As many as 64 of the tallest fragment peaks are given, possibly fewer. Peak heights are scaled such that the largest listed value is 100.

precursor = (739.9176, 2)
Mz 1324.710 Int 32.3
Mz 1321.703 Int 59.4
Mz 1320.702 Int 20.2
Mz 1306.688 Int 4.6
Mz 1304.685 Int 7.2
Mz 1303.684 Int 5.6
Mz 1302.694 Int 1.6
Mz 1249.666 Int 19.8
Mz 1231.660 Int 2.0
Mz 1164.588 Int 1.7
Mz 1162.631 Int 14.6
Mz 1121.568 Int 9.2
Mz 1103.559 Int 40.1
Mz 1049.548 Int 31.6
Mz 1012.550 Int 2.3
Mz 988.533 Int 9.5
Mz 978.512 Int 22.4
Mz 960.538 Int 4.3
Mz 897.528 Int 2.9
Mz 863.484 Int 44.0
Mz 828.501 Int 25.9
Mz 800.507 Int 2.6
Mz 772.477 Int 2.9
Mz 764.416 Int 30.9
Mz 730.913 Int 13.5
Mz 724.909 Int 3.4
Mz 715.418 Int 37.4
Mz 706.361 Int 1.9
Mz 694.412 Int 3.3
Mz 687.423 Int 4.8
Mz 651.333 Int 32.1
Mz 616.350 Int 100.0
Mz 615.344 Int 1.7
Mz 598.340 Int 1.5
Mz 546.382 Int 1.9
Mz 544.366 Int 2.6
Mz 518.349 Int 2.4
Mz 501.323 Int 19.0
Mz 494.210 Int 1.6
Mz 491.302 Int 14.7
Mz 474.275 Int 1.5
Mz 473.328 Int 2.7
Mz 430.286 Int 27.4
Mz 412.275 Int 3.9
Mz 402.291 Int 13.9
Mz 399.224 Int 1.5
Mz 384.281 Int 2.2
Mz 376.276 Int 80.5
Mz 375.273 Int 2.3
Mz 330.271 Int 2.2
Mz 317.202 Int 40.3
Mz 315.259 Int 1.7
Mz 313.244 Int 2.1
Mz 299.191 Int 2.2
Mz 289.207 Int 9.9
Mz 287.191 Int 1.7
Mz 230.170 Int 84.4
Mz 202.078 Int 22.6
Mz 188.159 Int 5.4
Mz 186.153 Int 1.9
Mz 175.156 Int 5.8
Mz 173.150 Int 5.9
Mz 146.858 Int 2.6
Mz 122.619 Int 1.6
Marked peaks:
616.350  b4
230.170  whole tag
376.276  y1
863.484  y5
317.202  b1
1103.559  b8
715.418  b5
651.333  y3
1049.548  y7
764.416  y4
430.286  b2
828.501  b6
978.512  y6
501.323  b3
491.302  y2
1162.631  y8
402.291  a2
730.913  prec-H2O++
289.207  a1
988.533  b7
687.423  a5
960.538  a7
412.275  b2-H2O
473.328  a3
800.507  a6
598.340  b4-H2O
399.224  int. IADV
474.275  y2-NH3
Best candidate: [TMT6plex]-SIADVLC[Carbamidomethyl]DK[TMT6plex]
P(correct): 99%
PTMs: a TMT 6/10/11-plex tag on the N-terminus, carbamidomethylation on C7 and a TMT 6/10/11-plex tag on K9 | Share of listed intensity explained: 74% | Bond coverage: 8 of 8 | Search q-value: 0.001 | Residues whose order the peaks leave open: none

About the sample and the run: Source organism: Chryseobacterium sp. P567. Sample conditions: strain: WX1; material: cells; time: 24 h; medium: doxycycline degradation medium. Digest: trypsin. The instrument in this experiment was Orbitrap Exploris 480; ions were fragmented by HCD.